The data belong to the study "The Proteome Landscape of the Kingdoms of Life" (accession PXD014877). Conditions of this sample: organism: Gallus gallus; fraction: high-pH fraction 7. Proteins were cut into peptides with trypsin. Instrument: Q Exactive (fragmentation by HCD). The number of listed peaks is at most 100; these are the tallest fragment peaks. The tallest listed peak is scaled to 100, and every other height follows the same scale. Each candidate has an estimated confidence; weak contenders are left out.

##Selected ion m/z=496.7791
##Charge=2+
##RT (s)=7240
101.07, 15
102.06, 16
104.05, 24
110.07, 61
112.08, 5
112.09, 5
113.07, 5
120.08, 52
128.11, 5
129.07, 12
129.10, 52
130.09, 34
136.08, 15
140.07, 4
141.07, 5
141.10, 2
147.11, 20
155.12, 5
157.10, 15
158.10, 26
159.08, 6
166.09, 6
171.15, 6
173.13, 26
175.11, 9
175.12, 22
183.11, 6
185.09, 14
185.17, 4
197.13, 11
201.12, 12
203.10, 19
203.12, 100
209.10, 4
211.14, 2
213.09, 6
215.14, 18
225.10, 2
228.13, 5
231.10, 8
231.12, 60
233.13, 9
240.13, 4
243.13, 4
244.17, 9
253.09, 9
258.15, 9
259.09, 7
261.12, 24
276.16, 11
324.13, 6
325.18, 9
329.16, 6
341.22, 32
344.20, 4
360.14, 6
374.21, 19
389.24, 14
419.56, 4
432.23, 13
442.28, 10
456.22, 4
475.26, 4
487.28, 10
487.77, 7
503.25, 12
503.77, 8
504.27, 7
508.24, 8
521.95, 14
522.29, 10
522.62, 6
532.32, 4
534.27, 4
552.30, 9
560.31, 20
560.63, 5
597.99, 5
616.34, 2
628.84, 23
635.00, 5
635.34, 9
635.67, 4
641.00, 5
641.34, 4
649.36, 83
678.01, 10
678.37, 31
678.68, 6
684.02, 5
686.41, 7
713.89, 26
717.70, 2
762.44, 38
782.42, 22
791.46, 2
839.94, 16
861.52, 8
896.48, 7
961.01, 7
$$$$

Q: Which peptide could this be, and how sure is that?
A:
1. MVIPYIEK (prob. 99%)

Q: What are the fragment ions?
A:
| m/z | ion |
|---|---|
| 102.06 | immonium E |
| 104.05 | immonium M |
| 129.10 | y1-H2O |
| 130.09 | y1-NH3 |
| 136.08 | immonium Y |
| 147.11 | y1 |
| 203.12 | a2 |
| 231.12 | b2 |
| 258.15 | y2-H2O |
| 276.16 | y2 |
| 325.18 | y5^2 |
| 344.20 | b3 |
| 374.21 | int IPY |
| 389.24 | y3 |
| 487.77 | parent-H2O^2 |
| 503.25 | int PYIE |
| 552.30 | y4 |
| 649.36 | y5 |
| 762.44 | y6 |
| 861.52 | y7 |

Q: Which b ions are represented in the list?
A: b2 and b3.